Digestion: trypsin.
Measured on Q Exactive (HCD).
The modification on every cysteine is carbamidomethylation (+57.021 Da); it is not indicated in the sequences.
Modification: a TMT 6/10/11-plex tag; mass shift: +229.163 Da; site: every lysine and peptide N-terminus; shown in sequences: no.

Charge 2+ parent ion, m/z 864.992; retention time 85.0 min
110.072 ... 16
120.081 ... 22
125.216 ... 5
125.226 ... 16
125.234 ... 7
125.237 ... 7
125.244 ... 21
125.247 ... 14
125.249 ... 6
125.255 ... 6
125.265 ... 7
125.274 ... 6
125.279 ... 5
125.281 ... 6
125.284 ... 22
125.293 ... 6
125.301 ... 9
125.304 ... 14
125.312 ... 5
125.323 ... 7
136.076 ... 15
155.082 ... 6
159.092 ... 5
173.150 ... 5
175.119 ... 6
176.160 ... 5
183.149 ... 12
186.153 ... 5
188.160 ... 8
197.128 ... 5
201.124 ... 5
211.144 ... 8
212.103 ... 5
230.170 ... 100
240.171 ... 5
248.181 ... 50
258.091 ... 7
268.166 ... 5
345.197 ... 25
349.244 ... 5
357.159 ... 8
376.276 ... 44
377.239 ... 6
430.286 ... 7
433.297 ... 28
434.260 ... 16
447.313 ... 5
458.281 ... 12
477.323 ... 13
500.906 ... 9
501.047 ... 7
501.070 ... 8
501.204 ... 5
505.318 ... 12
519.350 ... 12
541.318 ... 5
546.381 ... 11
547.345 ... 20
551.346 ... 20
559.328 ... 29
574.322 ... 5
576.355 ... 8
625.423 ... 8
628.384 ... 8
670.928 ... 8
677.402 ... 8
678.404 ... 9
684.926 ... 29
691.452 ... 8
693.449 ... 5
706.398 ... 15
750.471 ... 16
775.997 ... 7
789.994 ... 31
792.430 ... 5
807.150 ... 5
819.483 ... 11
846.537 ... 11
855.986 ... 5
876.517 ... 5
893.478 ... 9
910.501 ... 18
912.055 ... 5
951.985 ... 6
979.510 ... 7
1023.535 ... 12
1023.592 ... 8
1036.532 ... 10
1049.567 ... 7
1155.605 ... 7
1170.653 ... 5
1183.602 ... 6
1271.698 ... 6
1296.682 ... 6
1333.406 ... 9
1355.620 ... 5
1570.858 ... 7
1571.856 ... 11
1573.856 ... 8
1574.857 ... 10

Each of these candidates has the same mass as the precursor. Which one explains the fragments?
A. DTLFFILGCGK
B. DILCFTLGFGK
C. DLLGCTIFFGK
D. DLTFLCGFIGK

Choose D, DLTFLCGFIGK. Totals of matched b and y ions: 9 for A, 8 for B, 7 for C and 18 for D.

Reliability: 0.99
What each peak is: 230.170 (cleaved tag), 376.276 (y1), 559.328 (b3), 433.297 (y2), 345.197 (b1), 120.081 (Imm-F), 910.501 (y6), 750.471 (y5), 706.398 (b4), 458.281 (b2), 546.381 (y3), 819.483 (b5), 1036.532 (b7), 893.478 (y6-NH3), 678.404 (a4), 1023.592 (y7), 1155.605 (a8), 979.510 (b6), 430.286 (a2), 1296.682 (b9), 1271.698 (y9), 1183.602 (b8), 541.318 (b3-H2O), 1170.653 (y8), 693.449 (y4), 855.986 (precursor-H2O++)